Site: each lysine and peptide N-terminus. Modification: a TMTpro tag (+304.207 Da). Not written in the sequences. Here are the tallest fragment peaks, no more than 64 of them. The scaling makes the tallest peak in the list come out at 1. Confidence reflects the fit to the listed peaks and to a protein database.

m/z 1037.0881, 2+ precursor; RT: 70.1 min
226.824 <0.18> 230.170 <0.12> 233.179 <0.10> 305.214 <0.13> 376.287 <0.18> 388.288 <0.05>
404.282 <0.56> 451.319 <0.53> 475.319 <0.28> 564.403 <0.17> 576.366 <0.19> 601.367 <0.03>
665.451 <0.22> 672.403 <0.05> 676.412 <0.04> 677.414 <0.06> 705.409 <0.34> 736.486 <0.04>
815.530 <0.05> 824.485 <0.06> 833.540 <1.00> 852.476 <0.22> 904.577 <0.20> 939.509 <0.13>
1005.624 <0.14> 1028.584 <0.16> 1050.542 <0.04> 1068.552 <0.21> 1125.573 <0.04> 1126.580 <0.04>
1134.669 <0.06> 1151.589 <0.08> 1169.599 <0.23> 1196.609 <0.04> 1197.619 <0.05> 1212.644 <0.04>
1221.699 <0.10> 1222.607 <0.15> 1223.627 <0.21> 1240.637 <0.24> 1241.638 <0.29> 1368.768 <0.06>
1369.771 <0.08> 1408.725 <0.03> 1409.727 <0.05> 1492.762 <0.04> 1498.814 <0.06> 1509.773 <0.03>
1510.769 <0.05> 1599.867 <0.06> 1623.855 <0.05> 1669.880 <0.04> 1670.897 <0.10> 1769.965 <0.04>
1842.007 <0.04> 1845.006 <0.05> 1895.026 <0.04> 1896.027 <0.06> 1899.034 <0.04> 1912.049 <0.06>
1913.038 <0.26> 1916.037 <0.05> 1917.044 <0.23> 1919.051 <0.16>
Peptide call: VATEFSETAPATLK
Match confidence: 99%
Not ruled out: none
Mods: only the fixed ones | Formula: C81[13C]14H155N17[15N]4O29 | Intensity explained: 72% | Bond coverage: 13 of 13 | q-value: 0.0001 | Neutral mass: 2072.162 Da | Residues whose order the peaks leave open: none
Identified fragments: y5+ (833.540); b1+ (404.282); y1+ (451.319); b4+ (705.409); b9+ isotope (1241.638); b2+ (475.319); b9+ (1240.637); b8+ (1169.599); y3+ (665.451); b5+ (852.476); b7+ (1068.552); y6+ (904.577); b3+ (576.366); a1+ (376.287); y2+ (564.403); prec-NH3++ (1028.584); y7+ (1005.624); intact tag (305.214); b6+ (939.509); y9+ (1221.699); y10+ isotope (1369.771); b8-H2O+ (1151.589); a4+ (677.414); a5+ (824.485); y10+ (1368.768); y8+ (1134.669); b11+ isotope (1409.727); y5-H2O+ (815.530); b7-H2O+ (1050.542); y13+ (1669.880); a9+ (1212.644); y4+ (736.486); b11+ (1408.725); b12+ (1509.773)

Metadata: The digestion used trypsin. The measurements were made on Orbitrap Fusion Lumos.